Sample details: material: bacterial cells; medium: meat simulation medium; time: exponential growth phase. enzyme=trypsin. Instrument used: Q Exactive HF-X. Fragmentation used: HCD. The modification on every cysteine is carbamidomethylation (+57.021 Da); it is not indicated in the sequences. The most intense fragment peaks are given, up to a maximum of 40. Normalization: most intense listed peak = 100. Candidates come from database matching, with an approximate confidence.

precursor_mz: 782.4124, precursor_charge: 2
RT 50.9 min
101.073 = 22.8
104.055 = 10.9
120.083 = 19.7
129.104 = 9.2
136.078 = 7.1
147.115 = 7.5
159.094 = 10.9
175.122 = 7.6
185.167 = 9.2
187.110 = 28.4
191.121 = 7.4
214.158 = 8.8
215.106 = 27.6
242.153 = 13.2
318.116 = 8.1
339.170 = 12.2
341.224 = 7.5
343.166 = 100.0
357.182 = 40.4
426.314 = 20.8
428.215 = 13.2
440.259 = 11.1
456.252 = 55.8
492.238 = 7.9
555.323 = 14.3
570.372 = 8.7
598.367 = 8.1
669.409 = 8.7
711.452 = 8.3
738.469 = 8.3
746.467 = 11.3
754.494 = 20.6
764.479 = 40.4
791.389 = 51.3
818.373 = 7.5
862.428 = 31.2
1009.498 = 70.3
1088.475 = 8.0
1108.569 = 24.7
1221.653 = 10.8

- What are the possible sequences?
  DVQLVFAPTTSEEK (confident, 99%)

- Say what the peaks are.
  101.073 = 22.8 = Q immonium
104.055 = 10.9 = none
120.083 = 19.7 = F immonium
129.104 = 9.2 = y1-H2O
136.078 = 7.1 = none
147.115 = 7.5 = y1
159.094 = 10.9 = none
175.122 = 7.6 = none
185.167 = 9.2 = none
187.110 = 28.4 = a2
191.121 = 7.4 = none
214.158 = 8.8 = QL-CO internal
215.106 = 27.6 = b2
242.153 = 13.2 = QL internal
318.116 = 8.1 = none
339.170 = 12.2 = none
341.224 = 7.5 = VQL internal
343.166 = 100.0 = b3
357.182 = 40.4 = none
426.314 = 20.8 = none
428.215 = 13.2 = none
440.259 = 11.1 = none
456.252 = 55.8 = b4
492.238 = 7.9 = y4
555.323 = 14.3 = b5
570.372 = 8.7 = none
598.367 = 8.1 = none
669.409 = 8.7 = none
711.452 = 8.3 = none
738.469 = 8.3 = none
746.467 = 11.3 = none
754.494 = 20.6 = none
764.479 = 40.4 = none
791.389 = 51.3 = y7
818.373 = 7.5 = none
862.428 = 31.2 = y8
1009.498 = 70.3 = y9
1088.475 = 8.0 = none
1108.569 = 24.7 = y10
1221.653 = 10.8 = y11

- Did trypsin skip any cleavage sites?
  Missed cleavages: none.

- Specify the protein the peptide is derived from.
  RNA polymerase subunit sigma-70 (deoR, A0A1D2LIC1, Brochothrix thermosphacta), residues 76 to 89.

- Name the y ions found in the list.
  y1, y4, y7, y8, y9, y10 and y11.

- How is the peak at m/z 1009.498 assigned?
  The peak at m/z 1009.498 is assigned to y9, which represents the last 9 residues (FAPTTSEEK), charge 1+.